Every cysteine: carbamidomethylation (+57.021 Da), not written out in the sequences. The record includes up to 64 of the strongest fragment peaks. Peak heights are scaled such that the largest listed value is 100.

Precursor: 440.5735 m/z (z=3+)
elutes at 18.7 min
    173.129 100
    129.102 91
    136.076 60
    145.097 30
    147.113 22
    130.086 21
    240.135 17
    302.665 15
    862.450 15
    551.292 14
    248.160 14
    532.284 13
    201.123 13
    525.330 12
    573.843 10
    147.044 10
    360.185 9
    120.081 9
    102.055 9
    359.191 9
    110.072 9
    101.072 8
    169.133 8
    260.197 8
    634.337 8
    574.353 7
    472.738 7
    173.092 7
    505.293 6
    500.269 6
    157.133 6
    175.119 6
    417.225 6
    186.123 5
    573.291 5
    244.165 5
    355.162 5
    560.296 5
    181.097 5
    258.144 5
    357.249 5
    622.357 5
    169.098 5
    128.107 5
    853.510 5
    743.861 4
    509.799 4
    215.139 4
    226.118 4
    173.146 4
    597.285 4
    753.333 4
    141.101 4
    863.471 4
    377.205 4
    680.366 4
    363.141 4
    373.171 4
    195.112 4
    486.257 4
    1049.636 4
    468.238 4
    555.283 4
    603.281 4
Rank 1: SLEKDIEKETK, probability 99%
Mods: none | Chemical formula: C56H98N14O22 | Theoretical neutral mass: 1318.6980 Da | Matched intensity: 50% | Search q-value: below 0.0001 | Protein match: Annexin (EmuJ_000041300, A0A087VX61) | Location: 132-142 | Taxon: Echinococcus multilocularis
Explained peaks:
    173.129 100 a2
    129.102 91 y1-H2O
    136.076 60 ?
    145.097 30 ?
    147.113 22 y1
    130.086 21 y1-NH3
    240.135 17 ?
    302.665 15 ?
    862.450 15 y7
    551.292 14 y9-H2O++
    248.160 14 y2
    532.284 13 ?
    201.123 13 b2
    525.330 12 ?
    573.843 10 ?
    147.044 10 ?
    360.185 9 ?
    120.081 9 ?
    102.055 9 imm(E)
    359.191 9 y3-H2O
    110.072 9 ?
    101.072 8 ?
    169.133 8 ?
    260.197 8 ?
    634.337 8 y5
    574.353 7 ?
    472.738 7 ?
    173.092 7 ?
    505.293 6 y4
    500.269 6 int. IEKE
    157.133 6 ?
    175.119 6 ?
    417.225 6 ?
    186.123 5 ?
    573.291 5 b5
    244.165 5 ?
    355.162 5 int. EKD-H2O
    560.296 5 y9++
    181.097 5 ?
    258.144 5 ?
    357.249 5 ?
    622.357 5 ?
    169.098 5 ?
    128.107 5 ?
    853.510 5 ?
    743.861 4 ?
    509.799 4 ?
    215.139 4 ?
    226.118 4 ?
    173.146 4 ?
    597.285 4 ?
    753.333 4 ?
    141.101 4 ?
    863.471 4 ?
    377.205 4 y3
    680.366 4 ?
    363.141 4 ?
    373.171 4 int. EKD
    195.112 4 ?
    486.257 4 int. LEKD
    1049.636 4 ?
    468.238 4 ?
    555.283 4 b5-H2O
    603.281 4 ?

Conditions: Sample organism: Echinococcus multilocularis. The peptides result from digestion with trypsin. MS/MS fragmentation: HCD.